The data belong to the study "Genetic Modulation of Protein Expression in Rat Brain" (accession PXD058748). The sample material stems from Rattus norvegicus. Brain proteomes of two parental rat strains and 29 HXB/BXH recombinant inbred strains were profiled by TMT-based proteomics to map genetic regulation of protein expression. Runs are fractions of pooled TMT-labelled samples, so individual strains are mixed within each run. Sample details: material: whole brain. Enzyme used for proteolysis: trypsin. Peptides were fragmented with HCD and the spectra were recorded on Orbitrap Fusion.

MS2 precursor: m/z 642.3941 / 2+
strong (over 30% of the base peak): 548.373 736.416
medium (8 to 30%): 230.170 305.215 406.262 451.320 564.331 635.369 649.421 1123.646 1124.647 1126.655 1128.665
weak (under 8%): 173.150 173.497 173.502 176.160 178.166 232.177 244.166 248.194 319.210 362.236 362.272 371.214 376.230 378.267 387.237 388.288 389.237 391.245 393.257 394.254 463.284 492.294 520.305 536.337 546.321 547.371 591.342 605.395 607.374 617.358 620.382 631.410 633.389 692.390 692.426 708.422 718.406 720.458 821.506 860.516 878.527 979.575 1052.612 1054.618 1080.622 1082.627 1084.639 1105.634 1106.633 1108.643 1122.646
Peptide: [TMTpro]-TASATPK[TMTpro]
Match probability: 65%
Also possible: [TMTpro]-TASAPTK[TMTpro], 10%
The order of two neighbouring residues is in doubt.
Peak assignments (best match): 548.37 = y2 | 736.42 = b5 | 635.37 = b4 | 406.26 = b1 | 564.33 = b3 | 649.42 = y3 | 305.22 = whole tag | 451.32 = y1 | 878.53 = y6 | 720.46 = y4 | 718.41 = b5-H2O | 708.42 = a5 | 536.34 = a3 | 607.37 = a4 | 378.27 = a1 | 633.39 = parent-H2O^2 | 617.36 = b4-H2O | 546.32 = b3-H2O | 631.41 = y3-H2O | 860.52 = y6-H2O